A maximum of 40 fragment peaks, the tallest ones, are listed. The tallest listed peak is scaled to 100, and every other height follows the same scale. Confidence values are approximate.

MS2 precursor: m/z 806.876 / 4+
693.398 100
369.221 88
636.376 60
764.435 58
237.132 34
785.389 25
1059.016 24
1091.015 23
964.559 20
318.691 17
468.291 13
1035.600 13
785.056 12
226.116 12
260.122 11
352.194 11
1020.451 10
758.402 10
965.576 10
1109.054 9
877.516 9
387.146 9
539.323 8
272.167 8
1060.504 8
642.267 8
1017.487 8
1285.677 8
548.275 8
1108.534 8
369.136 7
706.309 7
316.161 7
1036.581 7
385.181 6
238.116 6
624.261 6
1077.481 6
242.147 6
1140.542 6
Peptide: ETSS(ph)PASPQNLQSDTPAFSYASLAGPAVPPR selected as M+1 (confidence 0.30) / ETSSPAS(ph)PQNLQSDTPAFSYASLAGPAVPPR selected as M+1 (confidence 0.30) / ETS(ph)SPASPQNLQSDTPAFSYASLAGPAVPPR selected as M+1 (confidence 0.05) / ETSSPASPQNLQSDT(ph)PAFSYASLAGPAVPPR selected as M+1 (confidence 0.05) / other (confidence 0.30)
Observed mass: 3223.475 Da (M+1 peak)
Annotation for the leading candidate:
  272.167 y2
  369.221 y3
  468.291 y4
  539.323 y5
  636.376 y6
  318.691 y6(2+)
  693.398 y7
  764.435 y8
  877.516 y9
  964.559 y10
  1285.677 y13
  352.194 y3-NH3
  387.146 b4-H3PO4
  642.267 b7-H3PO4
  226.116 internal PQ
  242.147 internal LQ
  316.161 internal PAF

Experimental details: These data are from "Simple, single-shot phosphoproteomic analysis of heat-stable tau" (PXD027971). Species in the dataset: Macaca mulatta and Rattus norvegicus. Enzyme: trypsin. Measurements were performed with Q Exactive as the instrument.